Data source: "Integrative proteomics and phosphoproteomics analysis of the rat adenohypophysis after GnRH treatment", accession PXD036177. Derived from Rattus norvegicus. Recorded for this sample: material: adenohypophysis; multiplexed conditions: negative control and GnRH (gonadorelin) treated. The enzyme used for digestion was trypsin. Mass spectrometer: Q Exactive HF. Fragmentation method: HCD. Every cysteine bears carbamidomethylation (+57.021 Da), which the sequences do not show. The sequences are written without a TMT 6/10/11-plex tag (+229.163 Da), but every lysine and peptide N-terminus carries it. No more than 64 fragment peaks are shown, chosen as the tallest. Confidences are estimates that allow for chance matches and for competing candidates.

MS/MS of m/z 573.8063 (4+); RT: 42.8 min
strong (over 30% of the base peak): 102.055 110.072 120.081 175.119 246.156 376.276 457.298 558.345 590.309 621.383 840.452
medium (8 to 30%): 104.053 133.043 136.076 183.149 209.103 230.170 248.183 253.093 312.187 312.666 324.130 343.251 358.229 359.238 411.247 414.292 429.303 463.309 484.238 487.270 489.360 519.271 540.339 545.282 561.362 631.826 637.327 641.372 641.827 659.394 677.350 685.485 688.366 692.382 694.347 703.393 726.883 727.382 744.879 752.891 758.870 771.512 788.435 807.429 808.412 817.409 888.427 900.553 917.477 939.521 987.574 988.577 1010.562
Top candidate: AGVTTEEIDHAVHLACIAR - confident
Chemical formula: C95[13C]4H163N28[15N]O31S | Monoisotopic mass: 2291.1895 Da | Precursor mass error: +2.9 ppm | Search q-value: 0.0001 | Order not shown by the fragments: A1-G2, D9-H10
Peak annotations: 110.072 (imm H), 457.298 (b(3)), 590.309 (y(5)), 102.055 (imm E), 175.119 (y(1)), 246.156 (y(2)), 558.345 (b(4)), 840.452 (y(7)), 358.229 (b(2)), 519.271 (y(4)), 230.170 (intact tag), 703.393 (y(6)), 939.521 (y(8)), 659.394 (b(5)), 133.043 (imm C(cam)), 788.435 (b(6)), 540.339 (b(4)-H2O), 727.382 (b(12)²⁺+i), 677.350 (b(11)²⁺), 726.883 (b(12)²⁺), 631.826 (y(11)²⁺), 917.477 (b(7)), 429.303 (a(3)), 324.130 (DHA internal), 752.891 (y(13)²⁺), 1010.562 (y(9)), 817.409 (y(14)²⁺), 253.093 (DH internal), 688.366 (y(12)²⁺), 209.103 (HA internal), 641.827 (b(10)²⁺), 808.412 (y(14)-H2O²⁺), 359.238 (y(3)), 545.282 (y(14)³⁺)